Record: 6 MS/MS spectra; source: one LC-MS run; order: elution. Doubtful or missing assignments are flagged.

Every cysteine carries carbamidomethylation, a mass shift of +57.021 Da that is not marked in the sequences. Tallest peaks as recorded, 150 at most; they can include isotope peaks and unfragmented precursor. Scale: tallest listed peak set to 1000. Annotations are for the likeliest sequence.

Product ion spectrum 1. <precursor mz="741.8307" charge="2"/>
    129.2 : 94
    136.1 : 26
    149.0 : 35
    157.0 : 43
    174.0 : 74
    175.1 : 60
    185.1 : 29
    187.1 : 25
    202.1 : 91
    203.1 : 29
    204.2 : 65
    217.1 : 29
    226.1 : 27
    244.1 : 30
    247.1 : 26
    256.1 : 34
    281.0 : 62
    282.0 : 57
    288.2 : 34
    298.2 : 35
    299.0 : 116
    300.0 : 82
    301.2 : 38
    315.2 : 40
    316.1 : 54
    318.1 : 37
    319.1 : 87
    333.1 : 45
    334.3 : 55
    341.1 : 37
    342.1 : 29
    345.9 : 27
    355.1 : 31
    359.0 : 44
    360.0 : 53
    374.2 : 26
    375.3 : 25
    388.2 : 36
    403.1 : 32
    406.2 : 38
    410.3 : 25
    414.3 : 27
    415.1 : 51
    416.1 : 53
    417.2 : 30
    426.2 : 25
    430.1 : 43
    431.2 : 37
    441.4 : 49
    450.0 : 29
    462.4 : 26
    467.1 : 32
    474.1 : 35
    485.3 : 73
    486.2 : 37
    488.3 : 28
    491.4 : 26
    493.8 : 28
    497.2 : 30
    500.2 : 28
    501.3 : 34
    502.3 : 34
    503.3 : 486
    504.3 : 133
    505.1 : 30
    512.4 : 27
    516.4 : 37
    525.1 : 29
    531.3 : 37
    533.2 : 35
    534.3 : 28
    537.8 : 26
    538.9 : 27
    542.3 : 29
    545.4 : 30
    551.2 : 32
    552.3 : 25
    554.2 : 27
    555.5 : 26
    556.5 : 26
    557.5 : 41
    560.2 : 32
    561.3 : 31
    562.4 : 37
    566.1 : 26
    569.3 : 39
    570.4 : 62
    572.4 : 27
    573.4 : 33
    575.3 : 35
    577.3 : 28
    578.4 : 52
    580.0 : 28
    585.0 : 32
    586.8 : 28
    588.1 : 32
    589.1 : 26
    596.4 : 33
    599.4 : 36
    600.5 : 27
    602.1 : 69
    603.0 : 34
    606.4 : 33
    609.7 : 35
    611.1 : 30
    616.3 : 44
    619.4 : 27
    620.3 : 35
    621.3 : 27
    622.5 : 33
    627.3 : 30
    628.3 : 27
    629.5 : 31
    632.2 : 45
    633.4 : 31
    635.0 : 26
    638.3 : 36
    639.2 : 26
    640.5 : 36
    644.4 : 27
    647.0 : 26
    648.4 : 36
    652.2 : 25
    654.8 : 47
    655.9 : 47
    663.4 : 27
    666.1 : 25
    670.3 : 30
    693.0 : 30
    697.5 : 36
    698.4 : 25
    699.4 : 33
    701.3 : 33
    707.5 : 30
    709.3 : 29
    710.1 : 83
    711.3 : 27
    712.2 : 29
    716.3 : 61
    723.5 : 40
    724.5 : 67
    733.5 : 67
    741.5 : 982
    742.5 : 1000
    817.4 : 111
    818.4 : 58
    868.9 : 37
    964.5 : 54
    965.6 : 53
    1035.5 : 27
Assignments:
mz,ion
129.2,y1-H2O
174.0,a2
185.1,b2-NH3
187.1,y2-NH3
202.1,b2
204.2,y2
316.1,b3-NH3
319.1,y3
333.1,b3
388.2,y4-H2O
406.2,y4
430.1,b4-H2O
503.3,y5
504.3,y5 M+1
716.3,y7
817.4,y8
818.4,y8 M+1
964.5,y9
1035.5,y10
Proposed sequence: NSMDAFTNVPSN[Deamidated]GK
Reliability: strong
Theoretical neutral mass: 1481.6457 Da
Order not fixed by the main ion series: N1-S2, N8-V9, G13-K14

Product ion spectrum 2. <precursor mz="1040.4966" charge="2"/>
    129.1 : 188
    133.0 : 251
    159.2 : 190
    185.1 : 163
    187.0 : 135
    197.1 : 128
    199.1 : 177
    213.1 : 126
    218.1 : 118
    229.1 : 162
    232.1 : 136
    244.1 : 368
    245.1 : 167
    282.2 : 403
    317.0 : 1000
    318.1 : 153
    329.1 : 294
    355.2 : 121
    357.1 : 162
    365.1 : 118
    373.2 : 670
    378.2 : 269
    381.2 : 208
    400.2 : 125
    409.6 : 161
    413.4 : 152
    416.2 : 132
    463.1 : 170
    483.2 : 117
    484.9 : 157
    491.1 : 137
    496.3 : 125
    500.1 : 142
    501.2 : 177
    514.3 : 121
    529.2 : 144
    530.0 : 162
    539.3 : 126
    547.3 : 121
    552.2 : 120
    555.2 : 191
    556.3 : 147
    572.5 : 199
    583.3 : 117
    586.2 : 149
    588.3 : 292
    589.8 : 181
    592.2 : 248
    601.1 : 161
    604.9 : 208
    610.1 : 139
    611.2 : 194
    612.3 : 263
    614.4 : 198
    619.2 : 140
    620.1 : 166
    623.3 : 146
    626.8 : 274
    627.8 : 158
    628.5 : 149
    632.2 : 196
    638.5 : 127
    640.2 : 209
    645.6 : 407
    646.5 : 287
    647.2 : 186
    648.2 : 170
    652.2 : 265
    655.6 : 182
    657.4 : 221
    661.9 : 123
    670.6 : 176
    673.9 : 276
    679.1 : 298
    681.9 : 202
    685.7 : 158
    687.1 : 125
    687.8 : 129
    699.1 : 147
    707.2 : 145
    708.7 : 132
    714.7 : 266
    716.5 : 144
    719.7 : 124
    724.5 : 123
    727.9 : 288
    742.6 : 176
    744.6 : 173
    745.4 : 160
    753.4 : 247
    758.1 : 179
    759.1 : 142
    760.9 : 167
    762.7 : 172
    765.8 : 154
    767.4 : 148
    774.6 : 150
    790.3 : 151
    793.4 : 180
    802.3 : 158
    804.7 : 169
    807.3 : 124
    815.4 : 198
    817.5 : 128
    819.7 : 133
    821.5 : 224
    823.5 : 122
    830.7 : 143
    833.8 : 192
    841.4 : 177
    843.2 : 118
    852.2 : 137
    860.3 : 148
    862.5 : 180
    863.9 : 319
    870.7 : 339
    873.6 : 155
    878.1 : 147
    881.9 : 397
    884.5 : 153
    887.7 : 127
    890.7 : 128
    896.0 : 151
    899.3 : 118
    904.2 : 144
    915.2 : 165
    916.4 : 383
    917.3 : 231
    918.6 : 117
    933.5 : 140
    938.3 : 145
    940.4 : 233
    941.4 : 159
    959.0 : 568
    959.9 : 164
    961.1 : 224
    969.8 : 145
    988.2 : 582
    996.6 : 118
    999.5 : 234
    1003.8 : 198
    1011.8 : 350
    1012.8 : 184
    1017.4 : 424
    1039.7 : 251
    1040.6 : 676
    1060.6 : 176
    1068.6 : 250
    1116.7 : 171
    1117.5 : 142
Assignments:
mz,ion
159.2,a2
187.0,b2
244.1,b3
357.1,b4
378.2,y4
416.2,a5
483.2,b6-H2O
501.2,b6
588.3,y6
645.6,y13++ or y7
790.3,b8
815.4,y9
Proposed sequence: SVGISGCEPETM[Oxidation]GLGPIGSSK picked at isotope +1
Reliability: weak

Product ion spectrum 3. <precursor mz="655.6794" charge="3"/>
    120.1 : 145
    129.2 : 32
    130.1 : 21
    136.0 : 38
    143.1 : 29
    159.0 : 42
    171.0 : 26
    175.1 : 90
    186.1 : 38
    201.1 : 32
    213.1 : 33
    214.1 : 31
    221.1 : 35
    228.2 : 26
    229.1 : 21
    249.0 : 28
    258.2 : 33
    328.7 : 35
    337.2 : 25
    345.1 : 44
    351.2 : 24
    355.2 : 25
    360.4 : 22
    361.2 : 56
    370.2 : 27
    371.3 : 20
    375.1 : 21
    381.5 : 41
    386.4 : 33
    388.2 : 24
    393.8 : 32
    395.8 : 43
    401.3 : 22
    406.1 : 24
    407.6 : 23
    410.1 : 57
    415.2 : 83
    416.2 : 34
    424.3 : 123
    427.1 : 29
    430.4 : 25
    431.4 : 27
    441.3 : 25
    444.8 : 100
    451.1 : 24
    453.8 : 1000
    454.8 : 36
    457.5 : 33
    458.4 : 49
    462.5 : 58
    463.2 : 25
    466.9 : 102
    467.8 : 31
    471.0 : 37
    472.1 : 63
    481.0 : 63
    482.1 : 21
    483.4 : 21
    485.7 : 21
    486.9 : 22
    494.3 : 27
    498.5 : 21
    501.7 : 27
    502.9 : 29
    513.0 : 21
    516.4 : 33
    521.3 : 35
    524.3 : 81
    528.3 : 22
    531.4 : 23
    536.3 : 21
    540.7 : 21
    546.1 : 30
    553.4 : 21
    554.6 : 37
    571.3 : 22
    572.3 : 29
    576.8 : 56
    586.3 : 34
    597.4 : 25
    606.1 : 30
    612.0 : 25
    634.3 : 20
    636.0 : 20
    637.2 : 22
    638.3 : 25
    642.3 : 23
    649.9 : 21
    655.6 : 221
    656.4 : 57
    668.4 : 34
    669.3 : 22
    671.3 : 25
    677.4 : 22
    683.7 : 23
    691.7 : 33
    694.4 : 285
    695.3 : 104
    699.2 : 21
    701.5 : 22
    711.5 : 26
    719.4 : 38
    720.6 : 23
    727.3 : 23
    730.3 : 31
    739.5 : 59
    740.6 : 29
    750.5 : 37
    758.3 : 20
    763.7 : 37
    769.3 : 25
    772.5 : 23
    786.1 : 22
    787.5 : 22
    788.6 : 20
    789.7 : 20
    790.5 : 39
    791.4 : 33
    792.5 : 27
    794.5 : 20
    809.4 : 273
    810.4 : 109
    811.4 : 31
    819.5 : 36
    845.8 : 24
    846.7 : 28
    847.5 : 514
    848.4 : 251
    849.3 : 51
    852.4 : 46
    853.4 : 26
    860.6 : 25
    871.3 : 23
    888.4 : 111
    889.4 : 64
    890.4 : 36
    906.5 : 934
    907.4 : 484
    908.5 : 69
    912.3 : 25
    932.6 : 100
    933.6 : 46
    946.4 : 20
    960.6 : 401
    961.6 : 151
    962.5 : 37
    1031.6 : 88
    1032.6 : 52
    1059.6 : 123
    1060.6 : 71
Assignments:
mz,ion
120.1,F immonium
175.1,y1
361.2,y3
370.2,b4
415.2,b9-H2O++
424.3,b9++
453.8,y8++
524.3,y4
572.3,b6
694.4,y6
695.3,y6 M+1
719.4,b7
720.6,b7 M+1
790.5,b8
809.4,y7
810.4,y7 M+1
847.5,b9
848.4,b9 M+1
888.4,y8-H2O
906.5,y8
907.4,y8 M+1
960.6,b10
961.6,b10 M+1
1031.6,a11
1059.6,b11
1060.6,b11 M+1
Proposed sequence: GRGVTTFAGLVPN[Deamidated]GLYGER
Reliability: strong
Theoretical neutral mass: 1964.0116 Da
Order not fixed by the main ion series: G1-V4, G14-L15, G17-E18

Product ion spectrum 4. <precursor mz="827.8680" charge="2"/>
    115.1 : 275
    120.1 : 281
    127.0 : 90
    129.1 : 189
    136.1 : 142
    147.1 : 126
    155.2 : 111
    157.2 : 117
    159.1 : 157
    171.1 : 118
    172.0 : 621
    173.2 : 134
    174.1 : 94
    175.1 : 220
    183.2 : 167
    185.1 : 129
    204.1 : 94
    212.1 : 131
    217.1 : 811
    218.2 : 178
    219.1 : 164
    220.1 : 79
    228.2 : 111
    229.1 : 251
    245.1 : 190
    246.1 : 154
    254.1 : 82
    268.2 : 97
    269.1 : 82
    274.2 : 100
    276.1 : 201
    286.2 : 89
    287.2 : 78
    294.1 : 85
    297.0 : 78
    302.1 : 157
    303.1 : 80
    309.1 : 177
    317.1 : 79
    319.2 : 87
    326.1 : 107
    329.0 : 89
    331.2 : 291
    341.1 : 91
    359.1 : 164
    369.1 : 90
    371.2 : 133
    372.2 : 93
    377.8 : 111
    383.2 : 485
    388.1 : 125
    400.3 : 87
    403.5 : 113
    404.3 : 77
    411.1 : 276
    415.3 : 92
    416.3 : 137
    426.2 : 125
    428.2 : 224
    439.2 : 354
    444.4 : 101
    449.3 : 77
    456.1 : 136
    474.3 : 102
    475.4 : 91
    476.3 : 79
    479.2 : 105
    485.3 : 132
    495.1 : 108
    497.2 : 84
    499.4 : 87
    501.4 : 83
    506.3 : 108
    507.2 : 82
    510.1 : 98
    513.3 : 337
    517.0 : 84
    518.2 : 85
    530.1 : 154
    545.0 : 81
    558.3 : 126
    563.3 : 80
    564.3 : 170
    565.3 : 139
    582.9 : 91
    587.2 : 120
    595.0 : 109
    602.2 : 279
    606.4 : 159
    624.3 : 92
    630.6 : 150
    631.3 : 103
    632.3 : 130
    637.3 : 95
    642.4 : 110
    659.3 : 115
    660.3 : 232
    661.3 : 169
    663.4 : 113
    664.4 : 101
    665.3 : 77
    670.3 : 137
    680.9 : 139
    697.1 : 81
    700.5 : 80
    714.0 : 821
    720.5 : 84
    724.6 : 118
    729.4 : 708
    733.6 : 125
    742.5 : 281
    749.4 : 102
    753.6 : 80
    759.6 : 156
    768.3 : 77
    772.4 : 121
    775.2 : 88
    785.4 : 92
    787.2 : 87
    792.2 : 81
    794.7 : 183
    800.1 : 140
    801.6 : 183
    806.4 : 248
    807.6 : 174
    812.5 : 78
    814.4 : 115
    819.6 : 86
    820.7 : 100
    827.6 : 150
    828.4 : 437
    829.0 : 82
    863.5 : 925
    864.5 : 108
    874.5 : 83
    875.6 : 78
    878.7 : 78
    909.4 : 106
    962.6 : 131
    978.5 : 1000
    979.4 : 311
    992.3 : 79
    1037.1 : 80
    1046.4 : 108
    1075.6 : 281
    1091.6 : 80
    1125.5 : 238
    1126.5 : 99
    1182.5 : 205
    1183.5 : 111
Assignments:
mz,ion
120.1,F immonium
136.1,Y immonium
172.0,b2
175.1,y1
212.1,b3-NH3
229.1,b3
276.1,y2
309.1,b4-NH3
326.1,b4
439.2,y3
456.1,b5-NH3
513.3,b6-NH3
563.3,y9++
659.3,b7-H2O
660.3,b7-NH3
714.0,y12++
749.4,y5
806.4,y6
863.5,y7
864.5,y7 M+1
978.5,y8
979.4,y8 M+1
1125.5,y9
1126.5,y9 M+1
1182.5,y10
1183.5,y10 M+1
Proposed sequence: NGGPFGFN[Deamidated]GGFYYTR
Reliability: very strong
Theoretical neutral mass: 1653.7212 Da
Order not fixed by the main ion series: N1-G2, F11-Y12

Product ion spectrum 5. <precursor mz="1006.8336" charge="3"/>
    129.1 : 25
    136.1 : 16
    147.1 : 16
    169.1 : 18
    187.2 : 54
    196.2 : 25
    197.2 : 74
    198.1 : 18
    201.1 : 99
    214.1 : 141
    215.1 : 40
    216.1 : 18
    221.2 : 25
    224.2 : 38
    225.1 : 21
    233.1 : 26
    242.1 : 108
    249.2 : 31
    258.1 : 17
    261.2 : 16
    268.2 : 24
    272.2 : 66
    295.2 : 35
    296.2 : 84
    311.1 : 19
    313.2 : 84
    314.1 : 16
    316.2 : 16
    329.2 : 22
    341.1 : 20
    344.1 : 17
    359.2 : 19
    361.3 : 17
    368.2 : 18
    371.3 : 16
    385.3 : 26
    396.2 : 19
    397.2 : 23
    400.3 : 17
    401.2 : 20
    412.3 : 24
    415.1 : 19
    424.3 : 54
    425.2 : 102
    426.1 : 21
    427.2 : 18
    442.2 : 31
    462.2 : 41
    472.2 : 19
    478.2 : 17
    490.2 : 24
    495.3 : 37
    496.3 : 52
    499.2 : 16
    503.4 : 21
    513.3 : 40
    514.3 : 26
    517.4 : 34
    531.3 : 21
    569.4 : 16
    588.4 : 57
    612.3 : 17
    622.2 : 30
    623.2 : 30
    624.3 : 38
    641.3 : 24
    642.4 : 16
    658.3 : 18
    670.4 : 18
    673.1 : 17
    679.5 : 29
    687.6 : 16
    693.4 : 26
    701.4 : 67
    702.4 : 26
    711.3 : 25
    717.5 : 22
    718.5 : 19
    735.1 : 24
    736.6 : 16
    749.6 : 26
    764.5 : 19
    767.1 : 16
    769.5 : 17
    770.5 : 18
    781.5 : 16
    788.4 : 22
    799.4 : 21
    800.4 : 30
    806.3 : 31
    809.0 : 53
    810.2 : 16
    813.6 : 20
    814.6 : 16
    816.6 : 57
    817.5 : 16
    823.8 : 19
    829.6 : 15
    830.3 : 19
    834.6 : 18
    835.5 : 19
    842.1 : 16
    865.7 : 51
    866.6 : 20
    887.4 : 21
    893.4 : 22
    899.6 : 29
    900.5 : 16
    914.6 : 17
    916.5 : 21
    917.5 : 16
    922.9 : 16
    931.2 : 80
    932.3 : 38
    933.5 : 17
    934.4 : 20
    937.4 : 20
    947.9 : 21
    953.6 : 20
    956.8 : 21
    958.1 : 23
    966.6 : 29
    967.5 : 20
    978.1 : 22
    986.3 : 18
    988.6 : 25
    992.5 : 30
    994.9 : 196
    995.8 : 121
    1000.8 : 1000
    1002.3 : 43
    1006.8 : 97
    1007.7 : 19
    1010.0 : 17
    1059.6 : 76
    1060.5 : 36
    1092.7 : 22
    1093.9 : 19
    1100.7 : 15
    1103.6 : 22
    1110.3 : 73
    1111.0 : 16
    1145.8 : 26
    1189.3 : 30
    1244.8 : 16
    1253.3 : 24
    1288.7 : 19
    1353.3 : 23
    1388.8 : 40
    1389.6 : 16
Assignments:
mz,ion
214.1,a2
224.2,b2-H2O
242.1,b2
296.2,b3-NH3
313.2,b3
425.2,b4-NH3
426.1,b4-NH3 M+1
495.3,b5-H2O
513.3,b5
517.4,y5
588.4,y6
641.3,b6
711.3,b7-NH3
799.4,b8
809.0,y15++
816.6,y8
817.5,y8 M+1
931.2,y17++ or y9
966.6,y18++
994.9,y19++
1000.8,prec-H2O+++
1059.6,y20++
1103.6,y11
1110.3,y21++
1189.3,y23++
1253.3,y24++
1353.3,y26++
1388.8,y27++
Proposed sequence: QLAEAQSATEGAMLREEVTADDIAGVVSR picked at isotope +1
Reliability: very strong
Theoretical neutral mass: 3016.4771 Da
Order not fixed by the main ion series: Q1-L2, E4-A5, S7-A8, A12-L14, R15-V18, T19-D21, D22-I23, G25-R29

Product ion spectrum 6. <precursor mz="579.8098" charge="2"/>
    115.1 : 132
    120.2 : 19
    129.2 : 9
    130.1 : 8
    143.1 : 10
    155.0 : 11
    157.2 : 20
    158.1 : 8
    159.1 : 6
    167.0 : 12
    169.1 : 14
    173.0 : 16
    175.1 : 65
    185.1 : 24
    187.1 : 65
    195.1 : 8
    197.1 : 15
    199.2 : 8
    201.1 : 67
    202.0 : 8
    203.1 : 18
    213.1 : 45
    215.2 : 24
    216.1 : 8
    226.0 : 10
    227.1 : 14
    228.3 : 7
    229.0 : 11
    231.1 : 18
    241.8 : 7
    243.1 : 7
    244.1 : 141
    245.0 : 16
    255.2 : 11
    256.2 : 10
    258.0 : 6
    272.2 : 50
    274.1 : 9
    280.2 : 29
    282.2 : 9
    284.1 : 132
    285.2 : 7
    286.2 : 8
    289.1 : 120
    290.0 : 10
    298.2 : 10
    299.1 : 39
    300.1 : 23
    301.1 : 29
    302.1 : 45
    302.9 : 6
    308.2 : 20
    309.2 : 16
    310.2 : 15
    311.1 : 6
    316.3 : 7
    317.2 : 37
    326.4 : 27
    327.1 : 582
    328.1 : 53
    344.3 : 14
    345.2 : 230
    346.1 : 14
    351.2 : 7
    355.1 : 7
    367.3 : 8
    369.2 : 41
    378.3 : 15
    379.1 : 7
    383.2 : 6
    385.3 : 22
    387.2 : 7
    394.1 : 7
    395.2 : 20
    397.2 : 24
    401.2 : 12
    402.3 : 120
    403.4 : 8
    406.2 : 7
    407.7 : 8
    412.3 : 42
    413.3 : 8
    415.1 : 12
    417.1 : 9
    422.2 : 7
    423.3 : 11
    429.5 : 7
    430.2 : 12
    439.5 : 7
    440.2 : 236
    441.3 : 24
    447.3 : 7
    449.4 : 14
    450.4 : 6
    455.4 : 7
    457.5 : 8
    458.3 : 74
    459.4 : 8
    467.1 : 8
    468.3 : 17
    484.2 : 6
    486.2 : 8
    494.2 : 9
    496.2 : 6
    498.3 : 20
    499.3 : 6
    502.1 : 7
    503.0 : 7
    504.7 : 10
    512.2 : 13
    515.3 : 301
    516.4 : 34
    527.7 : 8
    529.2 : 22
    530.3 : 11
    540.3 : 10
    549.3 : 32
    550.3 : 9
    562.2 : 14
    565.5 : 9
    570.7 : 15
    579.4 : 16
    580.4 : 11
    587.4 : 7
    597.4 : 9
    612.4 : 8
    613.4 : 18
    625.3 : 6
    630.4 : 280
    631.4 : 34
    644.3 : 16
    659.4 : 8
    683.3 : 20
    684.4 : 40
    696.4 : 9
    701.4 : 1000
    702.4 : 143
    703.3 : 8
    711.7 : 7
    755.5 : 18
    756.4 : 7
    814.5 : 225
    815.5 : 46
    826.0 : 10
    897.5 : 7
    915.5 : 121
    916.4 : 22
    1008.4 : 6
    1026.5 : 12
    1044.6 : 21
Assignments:
mz,ion
115.1,b1
157.2,y1-H2O
175.1,y1
244.1,b2
272.2,y2-NH3
289.1,y2
317.2,a3
327.1,b3-H2O
345.2,b3
385.3,y3-NH3
402.3,y3
403.4,y3 M+1
440.2,b4-H2O
458.3,b4
459.4,b4 M+1
515.3,y4
516.4,y4 M+1
529.2,b5
630.4,y5
631.4,y5 M+1
684.4,y6-NH3
701.4,y6
702.4,y6 M+1
814.5,y7
815.5,y7 M+1
915.5,y8
916.4,y8 M+1
1044.6,y9
Proposed sequence: [Carbamyl]-AETIADLLNR
Reliability: strong
Theoretical neutral mass: 1157.6041 Da
Order not fixed by the main ion series: none

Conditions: The study's record names Rhizobium sp. Leaf68 and Sphingomonas sp. Leaf257. Two leaf commensal bacteria, Sphingomonas Leaf257 and Rhizobium Leaf68, were recovered from Arabidopsis phyllosphere after mono- or co-colonization and their proteomes compared. Growth on agar served as a reference to in planta conditions. The aim was to test whether co-occurrence shifts proteome allocation. The sample was digested using trypsin. These are HCD spectra acquired on Orbitrap Fusion. Fragment m/z values are accurate only to about 0.5.